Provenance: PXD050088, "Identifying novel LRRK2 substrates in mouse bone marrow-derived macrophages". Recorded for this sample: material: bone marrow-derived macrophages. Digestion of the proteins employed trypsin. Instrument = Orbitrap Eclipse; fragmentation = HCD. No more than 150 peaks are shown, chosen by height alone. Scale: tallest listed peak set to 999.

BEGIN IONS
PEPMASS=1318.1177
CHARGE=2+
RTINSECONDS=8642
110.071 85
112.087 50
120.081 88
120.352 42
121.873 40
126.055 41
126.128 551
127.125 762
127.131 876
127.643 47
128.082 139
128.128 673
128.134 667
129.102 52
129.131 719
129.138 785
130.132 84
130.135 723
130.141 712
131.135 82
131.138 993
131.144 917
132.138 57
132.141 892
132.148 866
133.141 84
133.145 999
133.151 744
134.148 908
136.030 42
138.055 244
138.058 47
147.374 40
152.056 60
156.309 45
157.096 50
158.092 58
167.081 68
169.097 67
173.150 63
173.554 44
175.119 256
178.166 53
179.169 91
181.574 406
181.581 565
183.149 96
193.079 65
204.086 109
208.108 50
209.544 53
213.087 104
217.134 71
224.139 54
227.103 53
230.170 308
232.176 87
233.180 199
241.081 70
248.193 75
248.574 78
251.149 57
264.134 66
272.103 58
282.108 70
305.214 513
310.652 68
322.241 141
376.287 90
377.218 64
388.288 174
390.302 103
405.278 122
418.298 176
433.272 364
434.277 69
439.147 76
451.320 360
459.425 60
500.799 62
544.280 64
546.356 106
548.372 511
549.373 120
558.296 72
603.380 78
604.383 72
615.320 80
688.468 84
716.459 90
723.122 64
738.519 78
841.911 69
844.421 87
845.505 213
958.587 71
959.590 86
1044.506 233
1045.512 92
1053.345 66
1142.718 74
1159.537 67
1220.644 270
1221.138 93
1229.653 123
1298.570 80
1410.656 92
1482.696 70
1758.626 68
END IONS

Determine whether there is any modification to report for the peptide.
Yep: a TMTpro tag on the N-terminus, phosphorylation on S9 and phosphorylation on S10.

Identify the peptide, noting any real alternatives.
[TMTpro]-QLGLELALS[Phospho]S[Phospho]DAESAAGGPAGTR
Confidence in the match: 0.99

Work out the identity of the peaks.
  112.09 immonium R-NH3
  126.13 reporter
  127.13 reporter
  127.13 reporter
  128.13 reporter
  128.13 reporter
  129.13 reporter
  129.14 reporter
  130.13 reporter
  130.14 reporter
  130.14 reporter
  131.14 reporter
  131.14 reporter
  131.14 reporter
  132.14 reporter
  132.14 reporter
  132.15 reporter
  133.14 reporter
  133.15 reporter
  133.15 reporter
  134.15 reporter
  158.09 y1-NH3
  175.12 y1
  305.21 whole tag
  405.28 a1
  433.27 b1
  434.28 b1 isotope
  546.36 b2
  558.30 y6
  603.38 b3
  615.32 y7
  688.47 a4
  716.46 b4
  844.42 y10
  845.51 b5
  958.59 b6
  959.59 b6 isotope
  1044.51 y12
  1045.51 y12 isotope
  1142.72 b8
  1159.54 y13